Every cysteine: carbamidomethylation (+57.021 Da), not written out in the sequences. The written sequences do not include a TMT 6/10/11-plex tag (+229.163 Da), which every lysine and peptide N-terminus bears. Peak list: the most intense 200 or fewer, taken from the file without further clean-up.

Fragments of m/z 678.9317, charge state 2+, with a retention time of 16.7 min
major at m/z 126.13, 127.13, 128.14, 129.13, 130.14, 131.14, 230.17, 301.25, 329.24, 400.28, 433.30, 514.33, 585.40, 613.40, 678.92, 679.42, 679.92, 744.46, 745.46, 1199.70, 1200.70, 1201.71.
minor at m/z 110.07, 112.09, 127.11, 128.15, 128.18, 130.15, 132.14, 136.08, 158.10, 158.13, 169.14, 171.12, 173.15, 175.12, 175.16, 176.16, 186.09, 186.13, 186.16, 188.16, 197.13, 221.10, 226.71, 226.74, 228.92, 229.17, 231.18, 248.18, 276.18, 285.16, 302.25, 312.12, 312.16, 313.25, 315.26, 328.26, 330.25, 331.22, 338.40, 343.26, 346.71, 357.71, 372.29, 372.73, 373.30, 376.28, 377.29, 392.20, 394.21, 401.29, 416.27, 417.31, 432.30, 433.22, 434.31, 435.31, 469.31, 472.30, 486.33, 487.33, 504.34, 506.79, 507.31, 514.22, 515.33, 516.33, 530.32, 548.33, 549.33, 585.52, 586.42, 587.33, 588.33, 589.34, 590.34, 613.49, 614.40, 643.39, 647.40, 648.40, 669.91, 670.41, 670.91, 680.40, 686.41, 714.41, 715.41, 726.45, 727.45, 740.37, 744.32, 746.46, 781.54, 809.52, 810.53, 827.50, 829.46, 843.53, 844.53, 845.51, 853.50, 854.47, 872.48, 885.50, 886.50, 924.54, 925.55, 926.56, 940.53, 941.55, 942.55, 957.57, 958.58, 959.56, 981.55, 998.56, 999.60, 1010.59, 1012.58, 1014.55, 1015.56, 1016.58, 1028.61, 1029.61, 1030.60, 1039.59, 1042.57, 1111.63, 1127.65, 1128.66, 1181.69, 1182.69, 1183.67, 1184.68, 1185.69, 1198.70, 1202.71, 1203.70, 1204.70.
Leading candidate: VANVPVDGK - 99%
PTMs: only the fixed ones
Elemental formula: C55[13C]8H107N13[15N]2O17
Monoisotopic mass: 1355.8178 Da
Error: +22.8 ppm
Bond coverage: 8 of 8
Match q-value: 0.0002
Observed mass: 1355.849 Da
Fragment annotation: 126.13 -> tag reporter, 127.13 -> tag reporter, 128.14 -> tag reporter, 129.13 -> tag reporter, 130.14 -> tag reporter, 131.14 -> tag reporter, 132.14 -> tag reporter isotope, 158.10 -> int. AN-CO, 169.14 -> int. VP-CO, 186.09 -> int. AN, 197.13 -> int. VP, 230.17 -> whole tag, 231.18 -> whole tag isotope, 285.16 -> int. ANV, 301.25 -> a1, 302.25 -> a1 isotope, 312.16 -> int. PVD, 329.24 -> b1, 330.25 -> b1 isotope, 372.29 -> a2, 372.73 -> y5++, 376.28 -> y1, 377.29 -> y1 isotope, 400.28 -> b2, 401.29 -> b2 isotope, 433.30 -> y2, 434.31 -> y2 isotope, 435.31 -> y2 2nd isotope, 486.33 -> a3, 487.33 -> a3 isotope, 514.33 -> b3, 515.33 -> b3 isotope, 516.33 -> b3 2nd isotope, 530.32 -> y3-H2O, 548.33 -> y3, 549.33 -> y3 isotope, 585.40 -> a4, 613.40 -> b4, 614.40 -> b4 isotope, 647.40 -> y4, 648.40 -> y4 isotope, 670.41 -> parent-NH3++, 670.91 -> parent-NH3++ isotope, 678.92 -> parent++, 679.42 -> parent++ isotope, 679.92 -> parent++ 2nd isotope, 726.45 -> y5-H2O, 744.46 -> y5, 745.46 -> y5 isotope, 746.46 -> y5 2nd isotope, 809.52 -> b6, 810.53 -> b6 isotope, 843.53 -> y6, 844.53 -> y6 isotope, 924.54 -> b7, 925.55 -> b7 isotope, 926.56 -> b7 2nd isotope, 957.57 -> y7, 958.58 -> y7 isotope, 1010.59 -> y8-H2O, 1028.61 -> y8, 1029.61 -> y8 isotope, 1030.60 -> y8 2nd isotope

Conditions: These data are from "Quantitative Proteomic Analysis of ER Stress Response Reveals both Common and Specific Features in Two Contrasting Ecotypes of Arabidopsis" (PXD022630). The sample under study is from Arabidopsis thaliana. The sample: material: whole seedlings. The peptides come from proteins digested with trypsin. Instrument and fragmentation method: Q Exactive, HCD.